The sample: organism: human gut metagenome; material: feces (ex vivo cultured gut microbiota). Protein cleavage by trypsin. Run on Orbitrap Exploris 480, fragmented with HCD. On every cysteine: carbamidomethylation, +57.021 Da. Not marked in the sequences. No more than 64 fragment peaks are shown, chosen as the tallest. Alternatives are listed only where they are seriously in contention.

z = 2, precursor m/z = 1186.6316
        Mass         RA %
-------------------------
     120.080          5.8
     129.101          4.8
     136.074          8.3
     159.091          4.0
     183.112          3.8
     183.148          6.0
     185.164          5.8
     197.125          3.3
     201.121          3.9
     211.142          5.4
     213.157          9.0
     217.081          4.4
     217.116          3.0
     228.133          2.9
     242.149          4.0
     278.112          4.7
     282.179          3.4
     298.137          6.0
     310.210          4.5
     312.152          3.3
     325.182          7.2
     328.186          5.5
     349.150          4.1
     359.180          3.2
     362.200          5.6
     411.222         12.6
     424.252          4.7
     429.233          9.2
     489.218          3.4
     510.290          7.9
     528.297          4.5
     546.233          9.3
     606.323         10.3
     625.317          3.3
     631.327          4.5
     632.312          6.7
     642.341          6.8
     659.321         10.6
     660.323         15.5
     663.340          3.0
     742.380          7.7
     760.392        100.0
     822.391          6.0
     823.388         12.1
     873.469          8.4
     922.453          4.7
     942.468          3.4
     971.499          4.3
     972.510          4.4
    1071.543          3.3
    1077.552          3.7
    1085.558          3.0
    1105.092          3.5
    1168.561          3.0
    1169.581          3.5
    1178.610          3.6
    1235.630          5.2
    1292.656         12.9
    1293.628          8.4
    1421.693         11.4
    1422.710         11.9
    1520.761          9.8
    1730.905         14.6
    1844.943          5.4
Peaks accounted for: y4+ (362.200) | y6+ (606.323) | y7+ (663.340) | y8+ (760.392) | y9+ (873.469) | y11+ (1077.552) | y12+ (1178.610) | y13+ (1235.630) | y14+ (1292.656) | y15+ (1421.693) | y16+ (1520.761) | y18+ (1730.905) | y19+ (1844.943) | y20++ (972.510) | b2+ (213.157) | b3+ (328.186) | b4+ (429.233) | b5+ (528.297) | b6+ (642.341) | y1-H2O+ (129.101) | y8-H2O+ (742.380) | y22-H2O++ (1071.543) | b4-H2O+ (411.222) | b5-H2O+ (510.290) | b6-NH3+ (625.317) | a2+ (185.164) | int TV-H2O (183.112) | int PI-CO (183.148) | int TV (201.121) | int PI (211.142) | int DT (217.081) | int PIV (310.210) | int NPI (325.182) | int VNPI (424.252) | imm. F (120.080)
Best candidate: VIDTVNPIVEGGTGFIPGPFGTGK
Estimated confidence: very strong
Calculated mass: 2371.2424 Da; Backbone bonds with an ion: 16 of 23; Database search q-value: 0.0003; Observed mass: 2371.249 Da; Residues the ladder does not order: V1-I2, P7-I8, G14-F15, P19-F20, G21-K24